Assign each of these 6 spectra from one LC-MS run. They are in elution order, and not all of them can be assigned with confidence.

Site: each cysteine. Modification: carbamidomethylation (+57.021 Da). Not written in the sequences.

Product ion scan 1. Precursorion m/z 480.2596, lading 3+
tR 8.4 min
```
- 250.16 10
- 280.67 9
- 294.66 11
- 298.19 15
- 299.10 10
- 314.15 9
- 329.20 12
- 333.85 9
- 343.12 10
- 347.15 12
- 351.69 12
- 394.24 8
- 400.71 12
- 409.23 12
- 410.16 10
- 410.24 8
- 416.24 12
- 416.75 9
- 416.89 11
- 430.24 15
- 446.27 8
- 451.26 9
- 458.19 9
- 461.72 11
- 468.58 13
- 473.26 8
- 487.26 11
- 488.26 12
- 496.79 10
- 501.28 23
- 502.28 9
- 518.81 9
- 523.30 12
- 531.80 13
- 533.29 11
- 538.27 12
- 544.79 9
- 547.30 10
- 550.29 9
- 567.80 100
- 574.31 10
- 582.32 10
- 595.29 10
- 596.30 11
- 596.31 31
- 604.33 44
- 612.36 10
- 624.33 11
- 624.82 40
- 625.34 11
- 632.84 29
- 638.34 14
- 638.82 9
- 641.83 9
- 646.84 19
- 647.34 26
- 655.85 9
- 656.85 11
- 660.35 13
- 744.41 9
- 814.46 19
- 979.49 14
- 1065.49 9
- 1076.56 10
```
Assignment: RPGRPGPLSTDGTK
Estimated confidence: fairly high, 90%
Bond coverage: 4 of 13; Taxon: Mus musculus; Neutral mass: 1437.757 Da; Stretches of unproven order: P2-D11
What each peak is: [(400.71, "y8-H2O^2"), (451.26, "b9-NH3^2"), (501.28, "b10-H2O^2"), (567.80, "b11^2"), (596.31, "b12^2"), (604.33, "b6-NH3"), (632.84, "y13-H2O^2"), (638.34, "b13-NH3^2"), (641.83, "y13^2"), (646.84, "b13^2"), (647.34, "b13^2 isotope"), (814.46, "b8-NH3")]

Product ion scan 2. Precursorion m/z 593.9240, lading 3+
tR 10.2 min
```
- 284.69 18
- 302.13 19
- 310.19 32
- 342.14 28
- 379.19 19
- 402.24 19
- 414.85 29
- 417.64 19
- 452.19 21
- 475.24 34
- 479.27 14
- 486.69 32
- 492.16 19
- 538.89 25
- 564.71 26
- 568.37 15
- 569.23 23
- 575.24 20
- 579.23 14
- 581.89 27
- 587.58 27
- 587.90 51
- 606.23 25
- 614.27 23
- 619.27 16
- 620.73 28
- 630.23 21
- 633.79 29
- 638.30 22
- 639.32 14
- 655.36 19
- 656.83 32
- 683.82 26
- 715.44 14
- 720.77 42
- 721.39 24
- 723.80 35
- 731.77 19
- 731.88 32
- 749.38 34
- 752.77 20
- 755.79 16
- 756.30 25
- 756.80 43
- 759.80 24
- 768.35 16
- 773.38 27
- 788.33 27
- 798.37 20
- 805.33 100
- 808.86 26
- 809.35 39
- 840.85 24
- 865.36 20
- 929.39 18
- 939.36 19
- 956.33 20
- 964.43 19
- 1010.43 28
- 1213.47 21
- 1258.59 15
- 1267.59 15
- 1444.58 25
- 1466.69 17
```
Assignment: VAVNGQHM[Oxidation]CEYYHR
Estimated confidence: fairly high, 90%
Bond coverage: 6 of 13; Taxon: Mus musculus; Neutral mass: 1778.750 Da; Stretches of unproven order: N4-Q6, H7-E10, Y12-R14
What each peak is: [(475.24, "y3"), (606.23, "y8^2"), (638.30, "y4"), (755.79, "y11^2"), (756.30, "y11^2 isotope"), (756.80, "y11^2 2nd isotope"), (805.33, "y12^2"), (840.85, "y13^2")]

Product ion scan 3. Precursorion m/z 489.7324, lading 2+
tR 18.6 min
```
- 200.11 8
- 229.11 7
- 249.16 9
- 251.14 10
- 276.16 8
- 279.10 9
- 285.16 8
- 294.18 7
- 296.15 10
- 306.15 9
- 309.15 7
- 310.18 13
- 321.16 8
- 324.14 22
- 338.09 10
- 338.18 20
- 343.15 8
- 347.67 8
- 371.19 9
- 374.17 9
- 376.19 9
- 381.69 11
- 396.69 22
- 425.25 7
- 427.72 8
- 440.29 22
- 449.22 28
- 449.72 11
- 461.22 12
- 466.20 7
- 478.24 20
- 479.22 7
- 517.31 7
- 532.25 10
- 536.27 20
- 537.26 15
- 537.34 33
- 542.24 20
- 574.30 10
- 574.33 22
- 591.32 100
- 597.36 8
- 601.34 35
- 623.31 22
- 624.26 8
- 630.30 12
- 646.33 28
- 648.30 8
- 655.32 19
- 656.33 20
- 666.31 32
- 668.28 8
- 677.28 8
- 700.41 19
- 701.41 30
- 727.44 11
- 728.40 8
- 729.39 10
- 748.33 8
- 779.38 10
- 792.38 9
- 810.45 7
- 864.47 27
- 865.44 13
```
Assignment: WHLGM[Oxidation]YR
Estimated confidence: fairly high, 90%
Bond coverage: 4 of 6; Taxon: Mus musculus; Neutral mass: 977.450 Da; Stretches of unproven order: G4-M5, Y6-R7
What each peak is: [(296.15, "a2"), (321.16, "y2-NH3"), (324.14, "b2"), (338.18, "y2"), (396.69, "y6^2"), (478.24, "y4-CH4SO"), (542.24, "y4"), (591.32, "y5-CH4SO"), (655.32, "y5"), (792.38, "y6")]

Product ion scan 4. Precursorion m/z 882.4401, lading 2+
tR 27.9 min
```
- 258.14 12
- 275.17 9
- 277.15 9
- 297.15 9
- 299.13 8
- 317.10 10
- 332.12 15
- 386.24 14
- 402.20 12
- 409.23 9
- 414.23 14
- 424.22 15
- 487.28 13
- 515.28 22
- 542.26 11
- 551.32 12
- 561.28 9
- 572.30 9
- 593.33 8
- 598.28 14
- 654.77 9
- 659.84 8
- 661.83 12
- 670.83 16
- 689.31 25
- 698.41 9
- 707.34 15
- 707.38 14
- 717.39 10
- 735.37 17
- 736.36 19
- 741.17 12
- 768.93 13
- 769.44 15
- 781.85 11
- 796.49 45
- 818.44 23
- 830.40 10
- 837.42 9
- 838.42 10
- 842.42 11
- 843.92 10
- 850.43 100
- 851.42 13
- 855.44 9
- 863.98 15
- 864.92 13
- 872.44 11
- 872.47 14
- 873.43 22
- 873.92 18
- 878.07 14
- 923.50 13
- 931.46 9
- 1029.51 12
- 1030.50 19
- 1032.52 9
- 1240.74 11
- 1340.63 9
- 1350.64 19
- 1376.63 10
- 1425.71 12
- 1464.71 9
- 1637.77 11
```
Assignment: KGDITGYFPSM[Oxidation]YLQK
Estimated confidence: high, 99%
Bond coverage: 7 of 14; Taxon: Mus musculus; Neutral mass: 1762.866 Da; Stretches of unproven order: K1-I4, F8-M11, Q14-K15
What each peak is: [(258.14, "y2-NH3"), (275.17, "y2"), (386.24, "a4"), (414.23, "b4"), (487.28, "a5"), (515.28, "b5"), (551.32, "y4"), (572.30, "b6"), (598.28, "b11-H2O^2"), (707.38, "a7"), (735.37, "b7"), (818.44, "y7-CH4SO"), (850.43, "precursor-CH4SO^2"), (873.43, "precursor-H2O^2"), (873.92, "precursor-NH3^2"), (1029.51, "y8"), (1350.64, "y11"), (1376.63, "b12"), (1425.71, "b13-CH4SO")]

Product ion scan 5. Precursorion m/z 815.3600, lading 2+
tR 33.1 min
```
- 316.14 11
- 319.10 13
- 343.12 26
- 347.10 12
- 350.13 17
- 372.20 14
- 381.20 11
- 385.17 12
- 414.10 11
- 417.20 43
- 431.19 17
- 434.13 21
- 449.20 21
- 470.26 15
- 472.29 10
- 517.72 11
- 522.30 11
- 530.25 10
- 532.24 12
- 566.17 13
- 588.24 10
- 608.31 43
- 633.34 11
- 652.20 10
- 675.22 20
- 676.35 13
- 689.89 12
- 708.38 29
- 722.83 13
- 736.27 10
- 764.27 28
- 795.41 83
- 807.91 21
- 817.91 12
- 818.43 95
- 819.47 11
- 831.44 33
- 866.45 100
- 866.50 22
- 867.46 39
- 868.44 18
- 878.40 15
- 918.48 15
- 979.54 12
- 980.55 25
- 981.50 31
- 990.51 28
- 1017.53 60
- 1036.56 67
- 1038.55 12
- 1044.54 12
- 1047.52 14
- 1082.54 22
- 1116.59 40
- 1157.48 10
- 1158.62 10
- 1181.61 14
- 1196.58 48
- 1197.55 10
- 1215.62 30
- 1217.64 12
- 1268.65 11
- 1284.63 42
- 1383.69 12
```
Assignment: ADCSCGLASWYALR
Estimated confidence: high, 99%
Bond coverage: 8 of 13; Taxon: Mus musculus; Neutral mass: 1628.705 Da; Stretches of unproven order: A1-C3, Y11-R14
What each peak is: [(319.10, "a3"), (347.10, "b3"), (434.13, "b4"), (522.30, "y4"), (708.38, "y5"), (736.27, "a7"), (764.27, "b7"), (795.41, "y6"), (866.45, "y7"), (979.54, "y8"), (1036.56, "y9"), (1196.58, "y10")]

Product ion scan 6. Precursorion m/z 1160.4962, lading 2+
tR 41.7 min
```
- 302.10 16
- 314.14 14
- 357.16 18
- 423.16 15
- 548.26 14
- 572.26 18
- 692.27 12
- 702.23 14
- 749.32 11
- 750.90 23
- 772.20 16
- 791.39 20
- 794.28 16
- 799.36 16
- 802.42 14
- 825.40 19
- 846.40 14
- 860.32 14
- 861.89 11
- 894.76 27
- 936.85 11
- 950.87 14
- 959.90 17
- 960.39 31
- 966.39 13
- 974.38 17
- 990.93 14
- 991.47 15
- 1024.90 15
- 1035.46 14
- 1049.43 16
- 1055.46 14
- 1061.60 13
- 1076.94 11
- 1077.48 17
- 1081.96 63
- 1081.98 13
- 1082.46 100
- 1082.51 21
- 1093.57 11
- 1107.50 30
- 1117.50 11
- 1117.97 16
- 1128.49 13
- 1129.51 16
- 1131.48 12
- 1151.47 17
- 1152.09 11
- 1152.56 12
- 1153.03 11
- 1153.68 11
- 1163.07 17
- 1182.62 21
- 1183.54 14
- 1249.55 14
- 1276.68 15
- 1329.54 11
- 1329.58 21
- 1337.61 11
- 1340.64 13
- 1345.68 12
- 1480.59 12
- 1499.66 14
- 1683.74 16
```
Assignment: SAPFWCNQGAACFFEGIDDK
Estimated confidence: low, 60%
Neutral mass: 2318.978 Da
What each peak is: [(749.32, "b6"), (950.87, "y16-NH3^2"), (974.38, "b8-NH3"), (1151.47, "precursor-H2O^2"), (1329.58, "y12"), (1480.59, "b13-NH3")]

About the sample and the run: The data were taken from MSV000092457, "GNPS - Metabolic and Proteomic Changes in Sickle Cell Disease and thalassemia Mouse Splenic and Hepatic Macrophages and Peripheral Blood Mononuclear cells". The material is from Mus musculus. The study asks how macrophage metabolism and proteome are reprogrammed in two mouse models of beta-globin disorders: Berkeley sickle cell mice (Berk-ss) and beta-thalassemia mice (Hbbth3/+). Both are compared with background C57BL6/J mice. Spleen macrophages, liver macrophages and peripheral blood mononuclear cells were profiled by metabolomics and proteomics. Recorded for this sample: material: spleen macrophages; health: beta-thalassemia; genotype: Hbbth3/+ (heterozygous beta1/beta2 globin deletion). The sample was digested using trypsin. The experiment used timsTOF Pro 2 as its mass spectrometer.